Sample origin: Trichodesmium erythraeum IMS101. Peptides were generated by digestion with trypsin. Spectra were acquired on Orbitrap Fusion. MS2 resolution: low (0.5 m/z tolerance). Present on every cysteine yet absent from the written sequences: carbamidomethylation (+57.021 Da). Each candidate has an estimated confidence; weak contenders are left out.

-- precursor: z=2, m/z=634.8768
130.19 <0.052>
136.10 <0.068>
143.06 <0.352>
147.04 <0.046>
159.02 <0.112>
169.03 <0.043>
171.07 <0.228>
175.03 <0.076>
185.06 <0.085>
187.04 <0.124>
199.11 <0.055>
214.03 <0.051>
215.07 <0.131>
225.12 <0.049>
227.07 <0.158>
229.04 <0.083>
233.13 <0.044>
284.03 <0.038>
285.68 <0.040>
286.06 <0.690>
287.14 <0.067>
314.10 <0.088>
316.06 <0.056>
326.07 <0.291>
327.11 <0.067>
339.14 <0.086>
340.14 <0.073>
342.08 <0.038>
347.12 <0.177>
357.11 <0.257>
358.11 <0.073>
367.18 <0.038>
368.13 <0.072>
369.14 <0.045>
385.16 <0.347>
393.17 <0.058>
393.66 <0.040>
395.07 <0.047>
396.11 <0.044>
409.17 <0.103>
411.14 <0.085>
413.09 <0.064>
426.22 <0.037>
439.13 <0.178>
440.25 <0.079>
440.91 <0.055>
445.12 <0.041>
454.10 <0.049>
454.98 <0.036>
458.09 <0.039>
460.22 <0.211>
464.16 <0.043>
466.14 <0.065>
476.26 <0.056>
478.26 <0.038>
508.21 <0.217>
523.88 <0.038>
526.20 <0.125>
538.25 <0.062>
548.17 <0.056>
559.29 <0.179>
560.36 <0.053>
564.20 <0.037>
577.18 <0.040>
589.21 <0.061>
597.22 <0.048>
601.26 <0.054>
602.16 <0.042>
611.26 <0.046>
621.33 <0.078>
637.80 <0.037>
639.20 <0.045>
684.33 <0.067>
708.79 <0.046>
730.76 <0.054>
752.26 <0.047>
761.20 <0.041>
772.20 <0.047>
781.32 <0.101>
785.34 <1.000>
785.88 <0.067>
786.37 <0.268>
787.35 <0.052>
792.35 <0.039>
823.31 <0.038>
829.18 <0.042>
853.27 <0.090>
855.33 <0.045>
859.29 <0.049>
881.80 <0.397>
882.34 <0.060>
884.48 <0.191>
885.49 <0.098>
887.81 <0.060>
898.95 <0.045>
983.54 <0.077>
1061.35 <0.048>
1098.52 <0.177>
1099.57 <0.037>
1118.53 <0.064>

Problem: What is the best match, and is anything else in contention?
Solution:
1) AVDVVPEVISIK | almost certain

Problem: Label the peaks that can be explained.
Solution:
y1+ 147.04
y3+ 347.12
y4+ 460.22
y5+ 559.29
y7+ 785.34
y8+ 884.48
y9+ 983.54
y10+ 1098.52
b2+ 171.07
b3+ 286.06
b4+ 385.16
b4-H2O+ 367.18
b5-H2O+ 466.14
a2+ 143.06
a4+ 357.11
a8+ 781.32
y5+ isotope 560.36
y8+ isotope 885.49
y10+ isotope 1099.57

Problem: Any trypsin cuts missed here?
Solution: Zero missed sites.